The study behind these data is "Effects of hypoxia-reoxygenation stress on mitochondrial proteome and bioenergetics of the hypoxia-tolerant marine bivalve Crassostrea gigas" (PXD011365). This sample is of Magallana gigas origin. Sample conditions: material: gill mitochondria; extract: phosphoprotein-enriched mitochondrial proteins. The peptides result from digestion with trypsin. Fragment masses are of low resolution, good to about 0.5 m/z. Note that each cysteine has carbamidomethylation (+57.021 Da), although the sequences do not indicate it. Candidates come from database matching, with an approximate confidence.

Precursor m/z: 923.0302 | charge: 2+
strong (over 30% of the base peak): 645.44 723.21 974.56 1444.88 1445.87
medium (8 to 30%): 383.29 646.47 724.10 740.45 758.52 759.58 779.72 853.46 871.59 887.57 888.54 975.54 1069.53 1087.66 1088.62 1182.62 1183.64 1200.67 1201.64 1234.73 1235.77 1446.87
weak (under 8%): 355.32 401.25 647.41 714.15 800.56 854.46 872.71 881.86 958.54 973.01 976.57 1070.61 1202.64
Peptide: ADTIPIFLSEIPLLFR
Confidence: 0.99
Alternatives: none close
Elemental formula: C89H141N19O23
Precursor mass error: +0.6 ppm
Explained intensity: 89%
Annotated peaks:
  383.29 b4-H2O
  401.25 b4
  645.44 y5
  646.47 y5 isotope
  714.15 y12-H2O++
  723.21 y12++
  740.45 b7-H2O
  758.52 y6 or b7
  779.72 y13++
  853.46 b8-H2O
  854.46 b8-H2O isotope
  871.59 b8
  872.71 b8 isotope
  887.57 y7
  888.54 y7 isotope
  958.54 b9
  974.56 y8
  975.54 y8 isotope
  1069.53 b10-H2O
  1087.66 y9
  1088.62 y9 isotope
  1182.62 b11-H2O
  1183.64 b11-H2O isotope
  1200.67 b11
  1201.64 b11 isotope
  1234.73 y10
  1235.77 y10 isotope
  1444.88 y12
  1445.87 y12 isotope